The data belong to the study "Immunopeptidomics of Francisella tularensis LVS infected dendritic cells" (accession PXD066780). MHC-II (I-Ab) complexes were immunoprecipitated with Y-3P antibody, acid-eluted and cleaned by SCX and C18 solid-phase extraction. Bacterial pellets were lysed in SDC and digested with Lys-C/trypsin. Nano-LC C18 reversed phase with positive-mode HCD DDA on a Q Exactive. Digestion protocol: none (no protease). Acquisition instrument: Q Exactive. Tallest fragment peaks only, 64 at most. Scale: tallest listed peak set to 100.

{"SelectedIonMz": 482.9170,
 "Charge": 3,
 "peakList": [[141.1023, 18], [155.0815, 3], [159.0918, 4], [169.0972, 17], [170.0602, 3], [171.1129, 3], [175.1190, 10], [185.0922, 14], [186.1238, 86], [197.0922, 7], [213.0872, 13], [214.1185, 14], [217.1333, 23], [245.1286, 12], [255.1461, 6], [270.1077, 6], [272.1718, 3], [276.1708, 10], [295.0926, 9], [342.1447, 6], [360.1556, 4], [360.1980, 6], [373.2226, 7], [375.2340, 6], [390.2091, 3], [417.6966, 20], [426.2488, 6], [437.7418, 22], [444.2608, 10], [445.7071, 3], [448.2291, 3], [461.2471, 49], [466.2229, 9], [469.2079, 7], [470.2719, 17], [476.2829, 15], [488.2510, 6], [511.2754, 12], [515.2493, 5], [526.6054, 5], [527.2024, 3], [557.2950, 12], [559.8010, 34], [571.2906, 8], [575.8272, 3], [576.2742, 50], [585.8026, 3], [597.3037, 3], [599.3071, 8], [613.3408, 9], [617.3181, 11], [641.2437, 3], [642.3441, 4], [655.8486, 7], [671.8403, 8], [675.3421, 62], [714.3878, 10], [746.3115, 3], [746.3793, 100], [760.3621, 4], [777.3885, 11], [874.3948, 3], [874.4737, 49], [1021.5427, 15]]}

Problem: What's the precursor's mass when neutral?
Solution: 1445.729 Da; that is (m/z − 1.00728) times 3.

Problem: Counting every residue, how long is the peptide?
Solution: It contains 13 residues.

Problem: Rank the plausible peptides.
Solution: NVDPFKAVDTNRA 0.99

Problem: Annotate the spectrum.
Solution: 360.20 y3; 461.25 y4; 576.27 y5; 675.34 y6; 746.38 y7; 874.47 y8; 437.74 y8++; 1021.54 y9; 511.28 y9++; 559.80 y10++; 617.32 y11++; 214.12 b2; 197.09 b2-NH3; 186.12 a2; 171.11 internal-AV; 185.09 internal-DP-CO; 213.09 internal-DP; 217.13 internal-PF-CO; 245.13 internal-PF; 276.17 internal-FK; 360.16 internal-DPF; 373.22 internal-PFK; 444.26 internal-PFKA; 488.25 internal-DPFK

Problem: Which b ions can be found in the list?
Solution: b2.